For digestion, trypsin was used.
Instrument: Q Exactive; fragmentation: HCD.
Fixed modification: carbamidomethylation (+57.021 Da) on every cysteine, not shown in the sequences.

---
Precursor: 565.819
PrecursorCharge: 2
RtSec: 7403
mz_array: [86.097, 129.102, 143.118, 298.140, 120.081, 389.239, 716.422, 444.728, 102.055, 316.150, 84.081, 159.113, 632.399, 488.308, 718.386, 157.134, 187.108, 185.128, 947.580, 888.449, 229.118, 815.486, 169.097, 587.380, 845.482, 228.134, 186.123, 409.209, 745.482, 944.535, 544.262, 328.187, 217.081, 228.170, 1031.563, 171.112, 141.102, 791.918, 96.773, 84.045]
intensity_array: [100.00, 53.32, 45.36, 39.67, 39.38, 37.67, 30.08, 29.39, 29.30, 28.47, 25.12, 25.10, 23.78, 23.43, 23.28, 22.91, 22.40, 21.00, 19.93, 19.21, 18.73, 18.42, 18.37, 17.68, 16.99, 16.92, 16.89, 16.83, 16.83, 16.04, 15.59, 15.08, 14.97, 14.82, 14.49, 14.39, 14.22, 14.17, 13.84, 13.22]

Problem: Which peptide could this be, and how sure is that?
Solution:
  VSEVEVVKLE (high)

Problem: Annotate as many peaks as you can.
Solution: imm E-H2O (84.045), imm K-NH3 (84.081), imm L/I (86.097), imm E (102.055), a2 (159.113), b2-H2O (169.097), b2 (187.108), SE internal (217.081), VK internal (228.170), EV internal (229.118), b3-H2O (298.140), b3 (316.150), VEV internal (328.187), y3 (389.239), y4 (488.308), b5 (544.262), y5 (587.380), y6 (716.422), y7 (815.486), y8 (944.535), y9 (1031.563)

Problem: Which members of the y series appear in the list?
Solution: y3, y4, y5, y6, y7, y8 and y9.

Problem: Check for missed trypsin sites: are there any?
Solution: Total missed: 1 (after K8).